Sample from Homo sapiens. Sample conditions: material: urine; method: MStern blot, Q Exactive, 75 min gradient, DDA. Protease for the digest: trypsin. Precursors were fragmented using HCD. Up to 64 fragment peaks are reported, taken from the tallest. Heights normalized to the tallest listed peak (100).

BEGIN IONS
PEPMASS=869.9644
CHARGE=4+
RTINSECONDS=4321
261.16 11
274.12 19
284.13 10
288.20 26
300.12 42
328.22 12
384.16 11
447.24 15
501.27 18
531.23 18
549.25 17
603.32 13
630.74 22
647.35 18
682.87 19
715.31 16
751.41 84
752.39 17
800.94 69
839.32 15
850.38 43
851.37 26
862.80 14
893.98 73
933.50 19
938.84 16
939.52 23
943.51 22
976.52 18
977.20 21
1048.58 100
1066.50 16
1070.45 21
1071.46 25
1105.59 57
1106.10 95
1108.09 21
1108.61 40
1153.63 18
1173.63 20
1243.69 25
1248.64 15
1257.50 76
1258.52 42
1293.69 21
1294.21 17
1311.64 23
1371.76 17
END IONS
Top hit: AGFSWIEVTFKNPLVWVHASPEHVVVTRNR with an M+1 precursor
Chance of being right: 0.65
Also possible: AGFSWIEVTFKN(+0.98)PLVWVHASPEHVVVTRNR (confidence 0.25)
From protein: Inter-alpha-trypsin inhibitor heavy chain H4 (ITIH4, Q14624); Organism: Homo sapiens
Peak assignments, taking the likeliest candidate:
- 1293.69: y11
- 647.35: y11^2
- 682.87: y12^2
- 751.41: y13^2
- 501.27: y13^3
- 800.94: y14^2
- 893.98: y15^2
- 943.51: y16^2
- 1048.58: y18^2
- 1105.59: y19^2
- 862.80: y22^3
- 938.84: y24^3
- 976.52: y25^3
- 549.25: b5
- 1248.64: b22^2
- 531.23: b5-18
- 274.12: SW internal
- 1106.10: y19^2+i